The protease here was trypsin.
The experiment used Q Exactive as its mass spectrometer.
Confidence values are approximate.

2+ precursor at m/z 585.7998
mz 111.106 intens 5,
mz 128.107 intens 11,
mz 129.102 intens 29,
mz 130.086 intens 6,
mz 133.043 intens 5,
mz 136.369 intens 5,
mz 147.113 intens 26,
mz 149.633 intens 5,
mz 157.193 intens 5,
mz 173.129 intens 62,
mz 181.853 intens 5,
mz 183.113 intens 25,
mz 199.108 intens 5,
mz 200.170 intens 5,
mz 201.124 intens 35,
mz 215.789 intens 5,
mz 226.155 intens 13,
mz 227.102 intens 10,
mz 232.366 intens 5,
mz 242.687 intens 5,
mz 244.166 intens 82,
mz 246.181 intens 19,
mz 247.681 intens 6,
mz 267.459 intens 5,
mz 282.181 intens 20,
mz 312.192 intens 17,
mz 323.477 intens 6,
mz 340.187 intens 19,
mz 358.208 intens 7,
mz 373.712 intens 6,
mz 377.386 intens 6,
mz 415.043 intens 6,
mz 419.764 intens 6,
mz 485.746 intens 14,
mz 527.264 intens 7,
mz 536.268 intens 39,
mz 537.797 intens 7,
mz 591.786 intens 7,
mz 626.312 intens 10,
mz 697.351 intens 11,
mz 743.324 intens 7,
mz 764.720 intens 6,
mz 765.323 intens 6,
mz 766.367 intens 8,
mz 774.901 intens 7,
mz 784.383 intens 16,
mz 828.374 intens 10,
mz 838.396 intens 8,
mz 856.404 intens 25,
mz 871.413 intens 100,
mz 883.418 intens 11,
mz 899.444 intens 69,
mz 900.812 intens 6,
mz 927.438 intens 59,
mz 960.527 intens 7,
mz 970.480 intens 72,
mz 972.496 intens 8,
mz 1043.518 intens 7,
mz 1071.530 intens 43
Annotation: 147.11 [y1], 244.17 [y2], 970.48 [y9], 485.75 [y9++], 1071.53 [y10], 536.27 [y10++], 201.12 [b2], 927.44 [b9], 129.10 [y1-H2O], 130.09 [y1-NH3], 226.16 [y2-H2O], 527.26 [y10-H2O++], 183.11 [b2-H2O], 173.13 [a2], 899.44 [a9]
Putative IDs:
* VTSSEKSVSPK with a sodium ion in place of a proton (+21.982 Da) (unlocalised), 40%